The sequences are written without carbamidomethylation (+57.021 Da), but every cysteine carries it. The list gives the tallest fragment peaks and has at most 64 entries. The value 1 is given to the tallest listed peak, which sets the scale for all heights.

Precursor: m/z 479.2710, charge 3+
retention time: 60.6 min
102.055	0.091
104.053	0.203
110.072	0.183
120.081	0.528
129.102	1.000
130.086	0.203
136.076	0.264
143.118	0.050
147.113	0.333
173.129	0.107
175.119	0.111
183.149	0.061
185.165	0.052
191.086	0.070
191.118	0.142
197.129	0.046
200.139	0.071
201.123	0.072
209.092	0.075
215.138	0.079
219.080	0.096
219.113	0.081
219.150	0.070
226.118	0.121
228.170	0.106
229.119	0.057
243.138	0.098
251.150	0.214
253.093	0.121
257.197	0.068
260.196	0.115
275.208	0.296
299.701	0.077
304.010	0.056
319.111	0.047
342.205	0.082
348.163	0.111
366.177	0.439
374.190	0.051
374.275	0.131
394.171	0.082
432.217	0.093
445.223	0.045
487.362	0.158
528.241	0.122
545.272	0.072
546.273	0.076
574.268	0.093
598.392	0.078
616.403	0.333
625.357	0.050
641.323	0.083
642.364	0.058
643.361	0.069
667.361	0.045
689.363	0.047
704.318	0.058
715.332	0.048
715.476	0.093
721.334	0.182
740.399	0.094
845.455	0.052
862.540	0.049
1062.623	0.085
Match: MNKAEFVELVKK, 99%
Formula: C65H110N16O18S | Share of listed intensity explained: 51% | Protein: DNA-binding protein HU (hup, A0AAI8QHU3) | Residues: 1-12 | Taxon: Helicobacter cinaedi
Fragment annotation: imm(E) at 102.055 | imm(M) at 104.053 | imm(F) at 120.081 | y1-H2O at 129.102 | y1-NH3 at 130.086 | y1 at 147.113 | y2-H2O at 257.197 | y2 at 275.208 | y5-H2O^2+ at 299.701 | int(VEL) at 342.205 | b3 at 374.190 | y3 at 374.275 | b4 at 445.223 | y4 at 487.362 | a5 at 546.273 | b5 at 574.268 | y5-H2O at 598.392 | y5 at 616.403 | y6 at 715.476 | b6 at 721.334 | y7 at 862.540 | y9 at 1062.623

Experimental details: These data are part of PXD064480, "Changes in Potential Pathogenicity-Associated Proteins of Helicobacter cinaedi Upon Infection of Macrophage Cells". Biological source: Helicobacter cinaedi CCUG 18818 = ATCC BAA-847. Sample details: strain: ATCC BAA-847. The proteins were cleaved with trypsin. The mass spectrometer was Q Exactive HF.